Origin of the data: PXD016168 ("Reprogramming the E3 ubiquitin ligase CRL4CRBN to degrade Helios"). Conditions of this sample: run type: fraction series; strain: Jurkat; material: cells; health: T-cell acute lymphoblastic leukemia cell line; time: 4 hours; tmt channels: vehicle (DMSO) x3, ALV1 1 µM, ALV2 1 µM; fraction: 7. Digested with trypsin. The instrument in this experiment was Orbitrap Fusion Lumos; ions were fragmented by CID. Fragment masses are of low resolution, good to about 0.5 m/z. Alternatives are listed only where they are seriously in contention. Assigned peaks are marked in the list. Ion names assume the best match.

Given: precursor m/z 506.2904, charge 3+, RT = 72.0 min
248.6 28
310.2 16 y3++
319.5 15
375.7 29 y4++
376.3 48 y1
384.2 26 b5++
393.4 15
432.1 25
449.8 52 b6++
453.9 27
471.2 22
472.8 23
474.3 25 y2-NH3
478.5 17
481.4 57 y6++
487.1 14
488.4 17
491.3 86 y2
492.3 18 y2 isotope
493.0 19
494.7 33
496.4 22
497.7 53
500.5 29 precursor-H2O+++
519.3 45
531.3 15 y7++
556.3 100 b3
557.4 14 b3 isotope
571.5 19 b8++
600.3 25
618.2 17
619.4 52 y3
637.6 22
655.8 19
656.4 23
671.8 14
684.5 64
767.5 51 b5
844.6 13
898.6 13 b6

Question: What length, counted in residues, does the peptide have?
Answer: A total of 9 residues.

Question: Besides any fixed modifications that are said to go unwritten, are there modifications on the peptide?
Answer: Yes, the following: a TMT 6/10/11-plex tag on the N-terminus and a TMT 6/10/11-plex tag on K9.

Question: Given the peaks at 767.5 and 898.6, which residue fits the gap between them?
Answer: The difference is 131.1, which corresponds to methionine (M), residue mass 131.0.

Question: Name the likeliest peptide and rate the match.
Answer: [+229.1629]-VQVPNMQDK[+229.1629] (0.99)